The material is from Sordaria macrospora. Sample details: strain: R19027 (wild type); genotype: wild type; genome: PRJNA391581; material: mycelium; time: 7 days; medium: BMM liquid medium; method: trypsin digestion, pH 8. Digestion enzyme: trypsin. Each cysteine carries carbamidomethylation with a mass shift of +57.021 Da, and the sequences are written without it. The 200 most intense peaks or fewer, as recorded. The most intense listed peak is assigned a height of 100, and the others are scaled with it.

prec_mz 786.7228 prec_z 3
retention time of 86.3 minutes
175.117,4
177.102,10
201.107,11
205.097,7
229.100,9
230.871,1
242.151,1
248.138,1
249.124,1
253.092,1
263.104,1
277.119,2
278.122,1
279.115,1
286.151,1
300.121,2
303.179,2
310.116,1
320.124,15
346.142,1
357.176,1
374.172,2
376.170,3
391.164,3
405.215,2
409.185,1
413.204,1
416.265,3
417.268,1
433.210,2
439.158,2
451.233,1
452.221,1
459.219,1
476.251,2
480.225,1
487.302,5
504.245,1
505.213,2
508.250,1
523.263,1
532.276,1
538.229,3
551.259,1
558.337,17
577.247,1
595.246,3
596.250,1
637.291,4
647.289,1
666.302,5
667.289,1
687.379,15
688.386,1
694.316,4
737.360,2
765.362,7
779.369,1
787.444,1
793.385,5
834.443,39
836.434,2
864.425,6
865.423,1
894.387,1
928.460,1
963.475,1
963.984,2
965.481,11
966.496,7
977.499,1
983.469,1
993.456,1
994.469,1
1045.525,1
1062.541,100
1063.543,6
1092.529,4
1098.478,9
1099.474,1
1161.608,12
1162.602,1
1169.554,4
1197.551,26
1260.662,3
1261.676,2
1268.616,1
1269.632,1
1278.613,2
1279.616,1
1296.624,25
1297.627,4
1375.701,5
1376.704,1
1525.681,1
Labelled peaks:
  175.117 y1
  303.179 y2
  416.265 y3
  487.302 y4
  558.337 y5
  687.379 y6
  834.443 y7
  965.481 y8
  1062.541 y9
  1161.608 y10
  1260.662 y11
  1375.701 y12
  963.475 y18^2
  205.097 b2
  320.124 b3
  433.210 b4
  504.245 b5
  983.469 b10
  1098.478 b11
  1197.551 b12
  1296.624 b13
  1092.529 b21^2
  286.151 y2-17
  1045.525 y9-17
  523.263 y9-17^2
  1278.613 b13-18
  177.102 a2
  405.215 a4
  476.251 a5
  1169.554 a12
  201.107 int. PM-28
  229.100 int. PM
  242.151 int. LQ
  249.124 int. FE-28
  253.092 int. HN[+0.9840]
  263.104 int. FD
  277.119 int. FE
  279.115 int. MF
  310.116 int. GHN[+0.9840]
  357.176 int. DIAG
  376.170 int. PMF
  409.185 int. GHN[+0.9840]V
  439.158 int. EGHN[+0.9840]
  451.233 int. HN[+0.9840]VV
  505.213 int. PMFE
  647.289 int. PMFEAA
  278.122 int. FE M+1
  417.268 y3 M+1
  688.386 y6 M+1
  1063.543 y9 M+1
  1099.474 b11 M+1
  1162.602 y10 M+1
  1261.676 y11 M+1
  1279.616 b13-18 M+1
  1297.627 b13 M+1
  1376.704 y12 M+1
Proposed peptide: GFDIAGVEGHN[+0.9840]VVPMFEAALQR, 99%
Share of listed intensity explained: 83% | Cleavages seen: 16 of 21 | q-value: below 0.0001 | Residues whose order the peaks leave open: G1-F2, G6-H10